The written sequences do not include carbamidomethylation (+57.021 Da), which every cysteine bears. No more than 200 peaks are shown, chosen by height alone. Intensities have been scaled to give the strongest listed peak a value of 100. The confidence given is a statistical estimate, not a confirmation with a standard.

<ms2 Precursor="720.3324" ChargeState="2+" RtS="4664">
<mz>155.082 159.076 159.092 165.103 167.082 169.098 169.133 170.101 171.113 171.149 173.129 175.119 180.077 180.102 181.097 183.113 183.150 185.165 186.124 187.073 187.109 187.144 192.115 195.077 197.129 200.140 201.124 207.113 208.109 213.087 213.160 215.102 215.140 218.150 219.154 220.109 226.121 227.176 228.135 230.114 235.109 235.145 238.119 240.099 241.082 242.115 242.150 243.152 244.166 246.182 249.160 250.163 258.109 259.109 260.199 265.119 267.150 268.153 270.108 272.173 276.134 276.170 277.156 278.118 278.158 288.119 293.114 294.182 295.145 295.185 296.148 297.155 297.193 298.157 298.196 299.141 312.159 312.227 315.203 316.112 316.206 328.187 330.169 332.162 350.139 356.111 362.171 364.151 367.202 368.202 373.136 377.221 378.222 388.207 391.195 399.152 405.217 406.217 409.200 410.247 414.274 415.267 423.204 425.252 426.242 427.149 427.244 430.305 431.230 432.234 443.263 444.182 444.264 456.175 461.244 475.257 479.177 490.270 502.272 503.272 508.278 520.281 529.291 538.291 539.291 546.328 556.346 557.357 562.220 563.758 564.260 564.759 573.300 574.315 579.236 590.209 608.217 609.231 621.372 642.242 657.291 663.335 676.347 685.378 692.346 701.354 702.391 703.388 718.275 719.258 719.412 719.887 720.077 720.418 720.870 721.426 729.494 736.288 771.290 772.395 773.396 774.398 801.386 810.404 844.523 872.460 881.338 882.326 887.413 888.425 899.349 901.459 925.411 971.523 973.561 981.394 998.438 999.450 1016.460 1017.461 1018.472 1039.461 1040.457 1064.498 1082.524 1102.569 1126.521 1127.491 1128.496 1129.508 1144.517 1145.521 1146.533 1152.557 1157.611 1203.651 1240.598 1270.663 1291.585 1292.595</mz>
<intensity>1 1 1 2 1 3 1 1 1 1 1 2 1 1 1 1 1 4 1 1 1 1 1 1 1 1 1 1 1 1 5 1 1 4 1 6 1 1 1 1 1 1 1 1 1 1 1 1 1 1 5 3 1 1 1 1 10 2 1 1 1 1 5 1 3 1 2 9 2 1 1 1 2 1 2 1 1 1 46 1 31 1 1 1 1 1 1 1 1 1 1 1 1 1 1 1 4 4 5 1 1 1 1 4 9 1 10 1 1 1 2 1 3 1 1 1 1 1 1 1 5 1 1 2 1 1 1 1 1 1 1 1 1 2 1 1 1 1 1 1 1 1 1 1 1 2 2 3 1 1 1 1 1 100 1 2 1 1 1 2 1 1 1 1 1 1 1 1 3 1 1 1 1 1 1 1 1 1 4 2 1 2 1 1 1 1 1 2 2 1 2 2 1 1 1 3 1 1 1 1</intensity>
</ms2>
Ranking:
1. FFQEDAYEYVK at M+1 (90%)
Modifications: none; Formula: C69H91N13O21; Backbone bonds with an ion: 8 of 10; Order not fixed by the main ion series: E8-Y9, V10-K11
Identified fragments: y2 = 246.18, y4 = 538.29, y5 = 701.35, y6 = 772.40, y7 = 887.41, y8 = 1016.46, y9 = 1144.52, y10 = 1291.59, b2 = 295.15, b3 = 423.20, y4-H2O = 520.28, y8-H2O = 998.44, y9-H2O = 1126.52, y9-NH3 = 1127.49, y9-H2O 2+ = 563.76, a2 = 267.15, a2 iso1 = 268.15, b2 iso1 = 296.15, y4 iso1 = 539.29, y9-H2O 2+ iso1 = 564.26, y9-H2O 2+ iso2 = 564.76, y6 iso1 = 773.40, y6 iso2 = 774.40, y8-H2O iso1 = 999.45, y8 iso1 = 1017.46, y8 iso2 = 1018.47, y9-NH3 iso1 = 1128.50, y9-NH3 iso2 = 1129.51, y9 iso1 = 1145.52, y9 iso2 = 1146.53, y10 iso1 = 1292.60

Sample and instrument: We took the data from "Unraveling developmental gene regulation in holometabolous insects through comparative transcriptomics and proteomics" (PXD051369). Sample origin: Bombyx mori. Recorded for this sample: material: whole animal; time: pupa, day 3 post-pupation; stage: pupa. The protease used was trypsin. How were the spectra acquired? On Orbitrap Exploris 480, using HCD.